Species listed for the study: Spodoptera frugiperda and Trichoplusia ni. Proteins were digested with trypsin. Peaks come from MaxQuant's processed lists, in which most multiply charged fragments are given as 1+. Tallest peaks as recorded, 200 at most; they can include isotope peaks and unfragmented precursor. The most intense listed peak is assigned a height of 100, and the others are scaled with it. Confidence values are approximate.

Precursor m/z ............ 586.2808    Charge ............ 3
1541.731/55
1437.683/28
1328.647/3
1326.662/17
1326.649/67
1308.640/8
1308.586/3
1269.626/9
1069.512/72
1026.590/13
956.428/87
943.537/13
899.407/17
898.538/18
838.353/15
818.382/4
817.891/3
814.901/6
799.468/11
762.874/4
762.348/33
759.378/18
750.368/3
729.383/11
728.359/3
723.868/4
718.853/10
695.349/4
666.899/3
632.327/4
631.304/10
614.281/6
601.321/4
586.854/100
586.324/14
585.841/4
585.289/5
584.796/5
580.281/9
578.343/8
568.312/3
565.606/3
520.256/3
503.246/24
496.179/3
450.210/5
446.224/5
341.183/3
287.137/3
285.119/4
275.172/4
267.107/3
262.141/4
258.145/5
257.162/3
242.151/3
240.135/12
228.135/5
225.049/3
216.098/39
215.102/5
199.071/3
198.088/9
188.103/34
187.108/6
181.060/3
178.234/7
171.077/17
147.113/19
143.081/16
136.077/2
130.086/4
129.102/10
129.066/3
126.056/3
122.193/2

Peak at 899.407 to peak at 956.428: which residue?
Between the peaks lies a gap of 57.021, matching glycine (G), for which the residue mass is 57.021.

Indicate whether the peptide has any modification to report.
No, none to report.

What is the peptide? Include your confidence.
NTSQGTVLGHMQGPSDK 99%

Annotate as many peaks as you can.
147.11 y(1), 262.14 y(2), 446.22 y(4), 503.25 y(5), 631.30 y(6), 762.35 y(7), 899.41 y(8), 450.21 y(8)^2, 956.43 y(9), 1069.51 y(10), 1269.63 y(12), 1326.65 y(13), 1541.73 y(15), 216.10 b(2), 129.10 y(1)-H2O, 130.09 y(1)-NH3, 215.10 y(4)-NH3^2, 614.28 y(6)-NH3, 1308.64 y(13)-H2O, 1437.68 y(14)-NH3, 718.85 y(14)-H2O^2, 198.09 b(2)-H2O, 199.07 b(2)-NH3, 285.12 b(3)-H2O, 188.10 a(2), 580.28 precursor-H2O^3, 240.14 int GTV-H2O, 258.15 int GTV, 287.14 int QGT

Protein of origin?
Acylphosphatase (LOC113505241, A0A7E5WS99, Trichoplusia ni), residues 62 to 78.

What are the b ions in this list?
b2.

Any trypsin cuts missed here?
It has none.